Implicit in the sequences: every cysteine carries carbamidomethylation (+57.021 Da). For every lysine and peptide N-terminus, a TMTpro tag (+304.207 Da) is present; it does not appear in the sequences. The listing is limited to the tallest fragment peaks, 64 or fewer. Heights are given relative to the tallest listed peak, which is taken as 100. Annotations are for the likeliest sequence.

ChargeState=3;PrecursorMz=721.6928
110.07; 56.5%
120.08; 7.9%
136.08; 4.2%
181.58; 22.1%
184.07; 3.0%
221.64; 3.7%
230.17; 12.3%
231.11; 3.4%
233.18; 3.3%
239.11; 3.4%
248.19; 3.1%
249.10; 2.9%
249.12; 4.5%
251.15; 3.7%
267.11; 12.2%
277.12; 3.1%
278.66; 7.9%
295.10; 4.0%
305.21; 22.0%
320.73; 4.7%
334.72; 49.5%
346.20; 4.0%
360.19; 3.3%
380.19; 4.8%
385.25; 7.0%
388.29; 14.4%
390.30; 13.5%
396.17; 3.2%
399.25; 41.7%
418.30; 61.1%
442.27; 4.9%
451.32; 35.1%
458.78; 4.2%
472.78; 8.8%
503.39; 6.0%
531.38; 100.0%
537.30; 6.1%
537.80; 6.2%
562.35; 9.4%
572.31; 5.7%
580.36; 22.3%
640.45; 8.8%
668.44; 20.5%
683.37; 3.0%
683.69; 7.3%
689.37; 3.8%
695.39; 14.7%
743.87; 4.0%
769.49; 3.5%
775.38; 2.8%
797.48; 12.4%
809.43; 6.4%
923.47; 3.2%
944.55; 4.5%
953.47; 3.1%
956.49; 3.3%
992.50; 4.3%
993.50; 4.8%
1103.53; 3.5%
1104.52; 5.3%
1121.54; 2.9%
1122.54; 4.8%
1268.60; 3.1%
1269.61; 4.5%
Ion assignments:
- imm(H), 110.07
- imm(F), 120.08
- HE-CO internal, 239.11
- HE-H2O internal, 249.10
- EF-CO internal, 249.12
- IH internal, 251.15
- HE internal, 267.11
- EF internal, 277.12
- tag ion, 305.21
- b3²⁺, 334.72
- IHE internal, 380.19
- a1, 390.30
- b4²⁺, 399.25
- b1, 418.30
- y1, 451.32
- b5²⁺, 472.78
- a2, 503.39
- b2, 531.38
- b6²⁺, 537.30
- b6²⁺ iso1, 537.80
- y2-H2O, 562.35
- y2, 580.36
- a3, 640.45
- b3, 668.44
- y3, 695.39
- a4, 769.49
- b4, 797.48
- y4, 809.43
- y5, 923.47
- b5, 944.55
- y6-H3PO4, 992.50
- y6-H3PO4 iso1, 993.50
- y7-H3PO4, 1121.54
- y8-H3PO4, 1268.60
- y8-H3PO4 iso1, 1269.61
Proposed sequence: LIHEFES[+79.9663]NNDEK
How sure: almost certain, 99%
Modifications: phosphorylation on S7 | Monoisotopic mass: 2162.0542 Da | Error: +1.1 ppm | Residues whose order the peaks leave open: none

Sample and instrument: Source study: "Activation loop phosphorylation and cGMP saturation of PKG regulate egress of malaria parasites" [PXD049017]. The material is from Plasmodium falciparum 3D7. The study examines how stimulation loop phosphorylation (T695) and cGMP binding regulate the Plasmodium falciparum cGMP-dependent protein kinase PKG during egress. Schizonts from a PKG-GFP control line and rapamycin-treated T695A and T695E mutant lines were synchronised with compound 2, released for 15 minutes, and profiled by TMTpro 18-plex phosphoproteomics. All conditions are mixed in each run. Experimental condition: strain: 3D7; material: schizonts; treatment: compound 2 for 2 h then washout for 15 min; extract: phosphopeptides (SMOAC TiO2 and Fe-NTA), high pH reversed-phase fraction; tmt mix: PKG-GFP control, pkg T695A and pkg T695E lines (rapamycin treated), 3 biological x 2 technical replicates; fraction: 4. The protease here was trypsin. Spectra were acquired by HCD fragmentation; the instrument was Orbitrap Eclipse.